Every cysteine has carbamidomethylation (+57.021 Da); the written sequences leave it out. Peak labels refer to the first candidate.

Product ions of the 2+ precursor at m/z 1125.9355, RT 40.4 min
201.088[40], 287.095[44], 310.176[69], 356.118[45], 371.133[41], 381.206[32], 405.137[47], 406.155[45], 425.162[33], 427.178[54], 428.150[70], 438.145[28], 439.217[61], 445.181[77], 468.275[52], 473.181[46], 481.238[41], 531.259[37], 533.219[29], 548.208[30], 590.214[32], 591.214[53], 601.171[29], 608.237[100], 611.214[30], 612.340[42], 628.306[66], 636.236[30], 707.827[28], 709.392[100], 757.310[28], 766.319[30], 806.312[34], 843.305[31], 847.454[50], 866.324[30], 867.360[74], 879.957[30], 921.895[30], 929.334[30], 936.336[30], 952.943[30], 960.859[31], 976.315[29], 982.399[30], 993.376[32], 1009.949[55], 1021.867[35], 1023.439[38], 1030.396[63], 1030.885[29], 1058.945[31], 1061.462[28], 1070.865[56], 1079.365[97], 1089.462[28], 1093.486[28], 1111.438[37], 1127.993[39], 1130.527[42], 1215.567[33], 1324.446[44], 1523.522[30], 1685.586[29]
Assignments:
612.340,y6
709.392,y7
201.088,b2
866.324,b7
Rank 1: EAFEEMEGTS[+79.9663]PSS[+79.9663]PPPSGVR, very weak, 30%; EAFEEMEGT[+79.9663]SPSS[+79.9663]PPPSGVR, very weak, 10%; EAFEEMEGTS[+79.9663]PS[+79.9663]SPPPSGVR, very weak, 10%
Measured neutral mass: 2249.856 Da

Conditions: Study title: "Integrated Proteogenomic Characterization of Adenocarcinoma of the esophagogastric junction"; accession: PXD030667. Species sampled: Homo sapiens. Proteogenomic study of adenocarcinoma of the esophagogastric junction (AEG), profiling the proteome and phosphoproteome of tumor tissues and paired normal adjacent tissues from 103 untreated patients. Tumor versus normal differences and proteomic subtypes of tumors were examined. Digestion: trypsin. Acquisition instrument: autoflex.